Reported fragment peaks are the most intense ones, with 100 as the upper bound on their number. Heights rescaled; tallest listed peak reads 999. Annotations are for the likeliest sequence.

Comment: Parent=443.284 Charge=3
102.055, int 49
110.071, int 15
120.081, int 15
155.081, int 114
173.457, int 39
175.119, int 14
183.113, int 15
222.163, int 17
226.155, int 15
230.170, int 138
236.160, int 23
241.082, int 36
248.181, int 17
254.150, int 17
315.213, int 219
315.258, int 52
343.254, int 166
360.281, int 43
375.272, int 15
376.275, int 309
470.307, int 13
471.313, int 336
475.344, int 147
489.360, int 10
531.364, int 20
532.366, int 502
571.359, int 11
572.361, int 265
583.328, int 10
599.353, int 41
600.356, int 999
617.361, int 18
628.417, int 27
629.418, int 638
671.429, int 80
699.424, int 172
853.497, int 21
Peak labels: {"376.275": "y1 +K(+229.16)", "475.344": "y2 +V", "532.366": "y3 +G", "629.418": "y4 +P", "315.213": "y4++", "343.254": "b1 +(+229.16)-I", "471.313": "b2 +Q", "600.356": "b3 +E", "699.424": "b4 +V", "853.497": "b6 +PG", "583.328": "b3-NH3", "315.258": "a1", "572.361": "a3", "671.429": "a4", "155.081": "int(PG)", "254.150": "int(VPG)", "102.055": "imm(E)", "230.170": "intact tag"}
Ranking:
- (+229.16)-IQEVPGVK(+229.16) - very high, 99%
Modified residues: a TMT 6/10/11-plex tag on the N-terminus and a TMT 6/10/11-plex tag on K8
Calculated monoisotopic mass: 1326.8277 Da
Share of listed intensity explained: 91%
Bonds covered: 7 of 7
Taxon: Homo sapiens
Measured neutral mass: 1326.830 Da

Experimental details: Sample origin: Homo sapiens. Recorded for this sample: material: sperm from semen; clinical group: normal. Enzyme used for proteolysis: trypsin. Instrument and fragmentation method: Orbitrap Fusion, HCD.